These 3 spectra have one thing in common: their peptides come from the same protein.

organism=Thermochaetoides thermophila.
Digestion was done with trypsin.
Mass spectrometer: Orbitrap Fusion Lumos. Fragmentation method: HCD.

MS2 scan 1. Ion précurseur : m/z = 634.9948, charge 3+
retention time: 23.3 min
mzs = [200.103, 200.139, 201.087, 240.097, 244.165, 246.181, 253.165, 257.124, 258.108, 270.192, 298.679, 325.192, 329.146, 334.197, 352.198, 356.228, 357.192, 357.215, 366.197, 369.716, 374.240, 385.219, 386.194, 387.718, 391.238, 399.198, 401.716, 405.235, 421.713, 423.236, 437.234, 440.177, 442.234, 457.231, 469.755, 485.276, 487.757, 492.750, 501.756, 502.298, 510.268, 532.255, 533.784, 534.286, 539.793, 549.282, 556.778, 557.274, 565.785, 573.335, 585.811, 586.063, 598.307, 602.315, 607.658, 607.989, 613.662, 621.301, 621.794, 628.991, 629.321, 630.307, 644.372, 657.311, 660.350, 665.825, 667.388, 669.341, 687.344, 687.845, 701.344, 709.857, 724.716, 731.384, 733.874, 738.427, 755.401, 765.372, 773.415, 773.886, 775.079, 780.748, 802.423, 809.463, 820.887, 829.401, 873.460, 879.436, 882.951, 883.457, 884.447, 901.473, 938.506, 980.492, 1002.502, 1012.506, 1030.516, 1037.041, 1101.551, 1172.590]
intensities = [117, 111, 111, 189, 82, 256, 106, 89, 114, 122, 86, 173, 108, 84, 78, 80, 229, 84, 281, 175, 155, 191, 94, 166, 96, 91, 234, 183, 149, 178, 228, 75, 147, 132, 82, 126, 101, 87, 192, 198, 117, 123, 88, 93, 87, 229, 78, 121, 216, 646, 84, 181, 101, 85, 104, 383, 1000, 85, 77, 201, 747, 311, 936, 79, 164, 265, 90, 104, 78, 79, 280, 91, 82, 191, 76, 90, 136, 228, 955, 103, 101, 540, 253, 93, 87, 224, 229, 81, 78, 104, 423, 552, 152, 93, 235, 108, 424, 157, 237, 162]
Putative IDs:
1. IRDM[Oxidation]KAAAEQEAAQQVK (very high)
Marked peaks: {"internal AQ": 200.10, "internal KA": 200.14, "internal AE": 201.09, "internal EQ-H2O": 240.10, "y2": 246.18, "b2-NH3": 253.17, "internal QQ": 257.12, "internal EQ": 258.11, "b2": 270.19, "internal AEQ": 329.15, "y3-H2O": 356.23, "b6-H2O 2+": 357.19, "y3-NH3": 357.22, "b6 2+": 366.20, "y3": 374.24, "b3": 385.22, "internal AAQQ": 399.20, "b7 2+": 401.72, "b8 2+": 437.23, "y8-H2O 2+": 442.23, "y4-NH3": 485.28, "b9-H2O 2+": 492.75, "b9 2+": 501.76, "y4": 502.30, "b4": 532.26, "b10-H2O 2+": 556.78, "b10-NH3 2+": 557.27, "b10 2+": 565.79, "y5": 573.34, "prec-CH4SO 3+": 613.66, "b11-H2O 2+": 621.30, "b11-NH3 2+": 621.79, "prec-H2O 3+": 628.99, "prec-NH3 3+": 629.32, "b11 2+": 630.31, "y6": 644.37, "b12-NH3 2+": 657.31, "b5": 660.35, "b12 2+": 665.83, "b6-CH4SO": 667.39, "b13 2+": 701.34, "b6": 731.38, "b7-CH4SO": 738.43, "y7-H2O": 755.40, "b14 2+": 765.37, "y7": 773.42, "b7": 802.42, "b8-CH4SO": 809.46, "b15-NH3 2+": 820.89, "b15 2+": 829.40, "b8": 873.46, "y8-H2O": 883.46, "y8-NH3": 884.45, "y8": 901.47, "b9-CH4SO": 938.51, "b9": 1002.50, "y9-H2O": 1012.51, "y9": 1030.52, "y10": 1101.55, "y11": 1172.59}

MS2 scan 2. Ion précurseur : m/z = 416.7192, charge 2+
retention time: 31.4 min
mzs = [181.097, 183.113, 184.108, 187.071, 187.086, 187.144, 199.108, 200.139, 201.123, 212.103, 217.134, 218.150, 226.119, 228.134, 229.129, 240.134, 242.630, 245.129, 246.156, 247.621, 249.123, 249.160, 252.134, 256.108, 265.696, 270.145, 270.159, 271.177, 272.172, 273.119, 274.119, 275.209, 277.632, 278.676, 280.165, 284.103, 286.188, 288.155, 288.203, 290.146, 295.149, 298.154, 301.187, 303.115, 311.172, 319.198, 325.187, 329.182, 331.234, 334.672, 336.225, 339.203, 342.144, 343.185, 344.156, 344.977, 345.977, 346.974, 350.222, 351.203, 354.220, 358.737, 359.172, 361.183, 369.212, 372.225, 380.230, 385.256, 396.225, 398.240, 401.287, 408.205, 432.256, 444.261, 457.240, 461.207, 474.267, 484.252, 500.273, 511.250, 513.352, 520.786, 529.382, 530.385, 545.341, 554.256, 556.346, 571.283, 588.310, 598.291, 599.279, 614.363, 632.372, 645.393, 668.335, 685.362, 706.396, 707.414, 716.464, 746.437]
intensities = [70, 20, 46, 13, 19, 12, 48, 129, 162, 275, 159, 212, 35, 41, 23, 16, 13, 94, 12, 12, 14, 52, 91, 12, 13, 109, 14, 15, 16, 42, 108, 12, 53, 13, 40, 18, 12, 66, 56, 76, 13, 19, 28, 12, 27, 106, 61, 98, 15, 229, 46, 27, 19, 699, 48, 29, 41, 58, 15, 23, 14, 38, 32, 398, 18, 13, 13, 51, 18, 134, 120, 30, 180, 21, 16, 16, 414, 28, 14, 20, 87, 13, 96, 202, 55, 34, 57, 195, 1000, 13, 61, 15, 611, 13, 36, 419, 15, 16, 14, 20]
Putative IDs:
1. FPNIADR (very high)
Marked peaks: {"internal PN-CO": 184.11, "internal AD": 187.07, "internal NI-CO": 200.14, "internal PN": 212.10, "a2": 217.13, "internal NI": 228.13, "b2": 245.13, "y2-NH3": 273.12, "y2": 290.15, "internal PNI": 325.19, "y6-NH3 2+": 334.67, "b3-NH3": 342.14, "y6 2+": 343.19, "y3-NH3": 344.16, "b3": 359.17, "y3": 361.18, "internal PNIA": 396.23, "prec-NH3 2+": 408.21, "y4-NH3": 457.24, "y4": 474.27, "internal PNIAD": 511.25, "y5-NH3": 571.28, "y5": 588.31, "y6-NH3": 668.34, "y6": 685.36}
Another precursor seems to contribute: SISISVAR, 2+, precursor 416.75. Ions: b2 201.12, y2 246.16, b3 288.16, y4 432.26, y5 545.34, y6 632.37

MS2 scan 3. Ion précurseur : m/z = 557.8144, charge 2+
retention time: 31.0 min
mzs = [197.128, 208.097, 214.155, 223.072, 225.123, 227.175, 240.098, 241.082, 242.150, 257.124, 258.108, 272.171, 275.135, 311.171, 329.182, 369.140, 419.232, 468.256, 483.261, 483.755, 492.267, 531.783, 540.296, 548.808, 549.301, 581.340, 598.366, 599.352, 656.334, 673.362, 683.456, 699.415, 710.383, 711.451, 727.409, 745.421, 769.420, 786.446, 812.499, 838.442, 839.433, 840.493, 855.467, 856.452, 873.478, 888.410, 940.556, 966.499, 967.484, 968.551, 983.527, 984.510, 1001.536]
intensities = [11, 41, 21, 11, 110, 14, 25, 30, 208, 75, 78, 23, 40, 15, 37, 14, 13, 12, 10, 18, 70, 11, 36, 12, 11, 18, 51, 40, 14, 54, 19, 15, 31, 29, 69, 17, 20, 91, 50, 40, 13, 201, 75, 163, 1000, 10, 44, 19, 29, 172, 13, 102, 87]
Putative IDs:
1. LQSLRLEQQ (very high)
Marked peaks: {"a2": 214.16, "b2-NH3": 225.12, "b2": 242.15, "y2-H2O": 257.12, "y2-NH3": 258.11, "y2": 275.14, "b3-H2O": 311.17, "b3": 329.18, "y8-H2O 2+": 492.27, "prec-H2O 2+": 548.81, "prec-NH3 2+": 549.30, "b5-NH3": 581.34, "b5": 598.37, "y5-NH3": 656.33, "y5": 673.36, "a6": 683.46, "b6": 711.45, "y6-NH3": 769.42, "y6": 786.45, "a7": 812.50, "b7": 840.49, "y7-H2O": 855.47, "y7-NH3": 856.45, "y7": 873.48, "a8": 940.56, "b8": 968.55, "y8-H2O": 983.53, "y8-NH3": 984.51, "y8": 1001.54}

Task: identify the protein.
MICOS complex subunit MIC60 (CTHT_0073820, G0SHY5, Chaetomium thermophilum).

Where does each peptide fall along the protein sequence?
FPNIADR (165-171), IRDMKAAAEQEAAQQVK (368-384), LQSLRLEQQ (685-693).

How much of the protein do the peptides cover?
Sequence coverage: 33/693 residues, 5%.